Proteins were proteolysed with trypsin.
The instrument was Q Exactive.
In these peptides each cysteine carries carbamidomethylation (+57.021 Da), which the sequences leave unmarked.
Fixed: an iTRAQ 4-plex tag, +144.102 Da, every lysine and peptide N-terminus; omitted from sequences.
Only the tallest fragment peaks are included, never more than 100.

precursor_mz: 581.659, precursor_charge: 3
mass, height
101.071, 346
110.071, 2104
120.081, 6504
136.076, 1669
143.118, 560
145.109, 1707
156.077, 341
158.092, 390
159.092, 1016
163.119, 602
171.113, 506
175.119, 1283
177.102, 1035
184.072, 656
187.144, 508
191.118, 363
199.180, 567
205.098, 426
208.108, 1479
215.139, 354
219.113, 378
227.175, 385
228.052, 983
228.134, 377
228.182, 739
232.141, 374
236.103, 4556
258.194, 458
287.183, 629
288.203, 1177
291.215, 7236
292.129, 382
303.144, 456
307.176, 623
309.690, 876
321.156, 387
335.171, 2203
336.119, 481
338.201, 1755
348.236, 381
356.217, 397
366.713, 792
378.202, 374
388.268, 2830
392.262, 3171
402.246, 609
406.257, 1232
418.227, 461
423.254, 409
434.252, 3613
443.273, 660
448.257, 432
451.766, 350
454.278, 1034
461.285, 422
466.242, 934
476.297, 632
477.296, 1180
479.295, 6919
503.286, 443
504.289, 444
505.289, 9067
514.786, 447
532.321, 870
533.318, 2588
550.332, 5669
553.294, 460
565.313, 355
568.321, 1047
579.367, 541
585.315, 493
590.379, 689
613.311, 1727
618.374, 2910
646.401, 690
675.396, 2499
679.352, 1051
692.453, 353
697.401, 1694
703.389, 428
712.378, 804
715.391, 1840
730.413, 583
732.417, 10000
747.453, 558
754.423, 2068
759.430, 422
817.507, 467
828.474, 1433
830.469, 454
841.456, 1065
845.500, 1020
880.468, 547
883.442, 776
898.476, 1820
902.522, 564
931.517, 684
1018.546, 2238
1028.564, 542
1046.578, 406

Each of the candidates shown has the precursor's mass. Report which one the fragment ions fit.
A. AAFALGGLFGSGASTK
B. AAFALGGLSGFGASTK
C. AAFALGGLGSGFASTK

Answer C: AAFALGGLGSGFASTK. Compare the matched b and y ions: 12 for A, 13 for B and 17 for C.

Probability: 99%
Explained peaks:
ion	m/z
immonium F	120.081
internal LG-CO	143.118
intact tag	145.109
internal LG	171.113
internal GF-CO	177.102
internal AF-CO	191.118
internal GF	205.098
internal AF	219.113
internal LGG	228.134
b2	287.183
y1	291.215
internal SGF	292.129
y2	392.262
a3	406.257
b3	434.252
y3-H2O	461.285
a4	477.296
y3	479.295
b4	505.289
y4-H2O	532.321
y4	550.332
a5	590.379
b5	618.374
b6	675.396
y5	697.401
b7	732.417
y6	754.423
a8	817.507
y7	841.456
b8	845.500
y8-H2O	880.468
y8	898.476
b9	902.522
b11-H2O	1028.564
b11	1046.578